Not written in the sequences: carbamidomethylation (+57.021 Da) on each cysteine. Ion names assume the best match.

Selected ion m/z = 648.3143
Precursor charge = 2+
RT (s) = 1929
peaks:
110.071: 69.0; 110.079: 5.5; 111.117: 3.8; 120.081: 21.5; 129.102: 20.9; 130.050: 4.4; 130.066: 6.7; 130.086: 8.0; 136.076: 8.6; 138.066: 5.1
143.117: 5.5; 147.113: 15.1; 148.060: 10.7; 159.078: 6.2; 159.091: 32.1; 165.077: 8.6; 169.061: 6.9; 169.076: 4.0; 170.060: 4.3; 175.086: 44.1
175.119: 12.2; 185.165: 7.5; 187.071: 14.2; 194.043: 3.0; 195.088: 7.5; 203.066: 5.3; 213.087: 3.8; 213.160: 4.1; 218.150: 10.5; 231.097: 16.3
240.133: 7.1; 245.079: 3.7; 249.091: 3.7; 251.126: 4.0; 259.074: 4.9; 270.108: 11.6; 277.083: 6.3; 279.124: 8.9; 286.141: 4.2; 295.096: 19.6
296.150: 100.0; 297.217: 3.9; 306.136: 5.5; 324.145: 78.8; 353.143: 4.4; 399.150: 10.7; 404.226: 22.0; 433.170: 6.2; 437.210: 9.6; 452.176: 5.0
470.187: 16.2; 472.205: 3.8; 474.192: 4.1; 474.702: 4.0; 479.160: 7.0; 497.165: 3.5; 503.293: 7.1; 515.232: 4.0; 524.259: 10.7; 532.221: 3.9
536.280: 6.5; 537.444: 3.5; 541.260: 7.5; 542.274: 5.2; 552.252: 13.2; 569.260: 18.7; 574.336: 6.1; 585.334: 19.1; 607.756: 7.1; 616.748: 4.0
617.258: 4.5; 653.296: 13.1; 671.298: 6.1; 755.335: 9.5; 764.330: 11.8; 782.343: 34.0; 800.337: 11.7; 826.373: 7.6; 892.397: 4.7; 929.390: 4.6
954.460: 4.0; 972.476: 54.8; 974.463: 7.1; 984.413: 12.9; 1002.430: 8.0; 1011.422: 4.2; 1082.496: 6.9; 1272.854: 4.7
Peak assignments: Imm-H = 110.071 | y1-H2O = 129.102 | y1-NH3 = 130.086 | y1 = 147.113 | Imm-W = 159.091 | y2 = 218.150 | internal-PGD = 270.108 | a2 = 296.150 | b2-H2O = 306.136 | b2 = 324.145 | internal-PGDE = 399.150 | y3 = 404.226 | internal-PGDEA = 470.187 | y4 = 503.293 | internal-PGDEAV = 569.260 | y5 = 574.336 | b8 = 892.397 | y9-H2O = 954.460 | y9 = 972.476
What it could be:
#1 HWPGDEAVWAK (very strong)
Intensity explained: 47%
Backbone bonds with an ion: 6 of 10
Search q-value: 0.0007

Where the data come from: The peptides come from proteins digested with trypsin. The mass spectrometer used was Q Exactive, with HCD as the fragmentation method.